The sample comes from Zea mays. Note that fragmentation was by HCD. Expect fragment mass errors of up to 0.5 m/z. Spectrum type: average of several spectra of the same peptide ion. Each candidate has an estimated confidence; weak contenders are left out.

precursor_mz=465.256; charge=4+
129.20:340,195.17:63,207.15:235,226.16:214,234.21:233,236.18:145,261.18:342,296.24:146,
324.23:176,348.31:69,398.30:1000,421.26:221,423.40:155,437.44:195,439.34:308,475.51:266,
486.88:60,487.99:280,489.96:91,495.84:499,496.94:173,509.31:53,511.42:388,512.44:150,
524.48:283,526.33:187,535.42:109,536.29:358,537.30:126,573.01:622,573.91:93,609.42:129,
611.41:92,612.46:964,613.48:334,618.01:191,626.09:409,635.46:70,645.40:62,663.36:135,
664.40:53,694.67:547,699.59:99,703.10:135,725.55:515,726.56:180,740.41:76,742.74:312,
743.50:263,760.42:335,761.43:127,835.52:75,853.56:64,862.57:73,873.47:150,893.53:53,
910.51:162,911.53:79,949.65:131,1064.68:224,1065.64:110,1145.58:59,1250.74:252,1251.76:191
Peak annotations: {"129.20": "y(1)-H2O", "226.16": "y(2)-H2O", "236.18": "b(4)²⁺", "261.18": "b(2)", "324.23": "y(3)-NH3", "398.30": "y(4)", "475.51": "y(9)²⁺", "487.99": "b(12)³⁺", "489.96": "b(8)-H2O²⁺ or y(13)-H2O³⁺", "495.84": "y(13)³⁺", "511.42": "y(5)", "512.44": "y(5)+i", "612.46": "y(6)", "613.48": "y(6)+i", "626.09": "y(11)²⁺", "694.67": "y(12)²⁺", "725.55": "y(7)", "726.56": "y(7)+i", "742.74": "y(13)²⁺", "862.57": "y(8)", "949.65": "y(9)", "1064.68": "y(10)", "1065.64": "y(10)+i", "1250.74": "y(11)", "1251.76": "y(11)+i"}
Best candidate: IFLPHWDSHITIGPPK (confidence 0.99)
Calculated mass: 1856.9937 Da; Intensity explained: 57%